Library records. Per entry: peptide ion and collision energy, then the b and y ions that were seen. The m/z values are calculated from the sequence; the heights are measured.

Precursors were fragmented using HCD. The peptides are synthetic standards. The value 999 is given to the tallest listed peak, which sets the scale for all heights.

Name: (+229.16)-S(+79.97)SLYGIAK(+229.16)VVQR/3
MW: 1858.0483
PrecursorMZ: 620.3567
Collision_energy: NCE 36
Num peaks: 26
175.119 999 y1
303.178 130 y2
397.169 180 b1
402.246 140 y3
429.790 70 y5++
465.308 160 y6++
484.201 30 b2
501.314 150 y4
521.850 70 y7++
550.361 290 y8++
597.285 150 b3
631.893 310 y9++
679.878 160 b8++
688.435 140 y10++
729.412 80 b9++
731.951 210 y11++
760.348 60 b4
778.946 70 b10++
817.369 120 b5
842.976 30 b11++
858.572 50 y5
929.609 100 y6
930.453 20 b6
1042.693 20 y7
1099.715 100 y8
1262.778 50 y9

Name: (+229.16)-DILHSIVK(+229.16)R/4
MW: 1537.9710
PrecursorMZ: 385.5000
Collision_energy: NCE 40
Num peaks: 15
175.119 210 y1
266.692 10 y2++
316.226 50 y3++
323.545 60 y6+++
345.197 999 b1
354.716 30 b4++
372.768 100 y4++
398.232 30 b5++
416.284 639 y5++
458.281 619 b2
484.814 210 y6++
541.356 40 y7++
571.365 270 b3
631.445 10 y3
831.561 20 y5

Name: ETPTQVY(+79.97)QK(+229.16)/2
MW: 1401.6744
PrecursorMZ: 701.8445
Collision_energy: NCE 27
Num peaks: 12
231.098 10 b2
376.276 90 y1
487.749 80 y5++
504.334 90 y2
538.273 20 y6++
586.799 999 y7++
637.323 30 y8++
656.325 30 b6
747.364 260 y3
846.432 150 y4
1075.539 20 y6
1172.591 20 y7

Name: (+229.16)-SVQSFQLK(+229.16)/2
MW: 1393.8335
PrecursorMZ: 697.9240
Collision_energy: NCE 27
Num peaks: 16
317.202 519 b1
376.276 999 y1
416.271 619 b2
489.360 440 y2
490.292 50 y6++
539.827 60 y7++
544.329 589 b3
617.418 320 y3
631.361 390 b4
764.487 290 y4
778.430 290 b5
851.519 440 y5
906.488 310 b6
979.577 350 y6
1019.572 300 b7
1078.646 190 y7

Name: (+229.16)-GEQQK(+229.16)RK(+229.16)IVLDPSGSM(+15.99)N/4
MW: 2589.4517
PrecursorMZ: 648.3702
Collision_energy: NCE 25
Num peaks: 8
133.061 130 y1
280.096 87 y2
608.234 217 y6
661.749 999 b11+++
723.110 43 b13+++
742.118 87 b14+++
771.128 130 b15+++
820.140 130 b16+++

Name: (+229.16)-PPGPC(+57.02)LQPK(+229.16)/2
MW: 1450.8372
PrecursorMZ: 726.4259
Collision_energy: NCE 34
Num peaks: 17
327.223 80 b1
376.276 120 y1
424.276 20 b2
473.328 999 y2
481.297 160 b3
486.281 10 y6++
514.792 10 y7++
563.318 40 y8++
601.387 100 y3
714.471 50 y4
738.381 80 b5
851.465 140 b6
874.502 30 y5
971.555 120 y6
979.523 380 b7
1028.576 110 y7
1125.629 340 y8

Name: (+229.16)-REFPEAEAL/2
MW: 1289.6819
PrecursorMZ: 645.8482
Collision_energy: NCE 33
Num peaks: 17
132.102 100 y1
203.139 160 y2
332.182 10 y3
380.221 20 b4++
386.271 30 b1
444.742 230 b5++
480.261 150 b6++
515.314 50 b2
544.782 999 b7++
580.301 679 b8++
629.314 40 y6
662.382 80 b3
776.383 20 y7
888.478 70 b5
959.515 60 b6
1088.557 110 b7
1159.594 30 b8

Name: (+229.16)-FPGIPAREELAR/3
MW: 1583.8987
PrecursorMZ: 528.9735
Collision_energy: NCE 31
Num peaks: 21
175.119 629 y1
246.156 40 y2
359.240 200 y3
377.239 509 b1
387.217 30 y6++
422.735 10 y7++
471.262 120 y8++
474.291 10 b2
484.798 130 b7++
488.283 90 y4
531.313 509 b3
549.319 70 b8++
556.315 30 y10++
604.841 999 y11++
613.840 340 b9++
617.325 120 y5
644.397 480 b4
670.382 260 b10++
705.901 529 b11++
812.487 20 b6
941.516 20 y8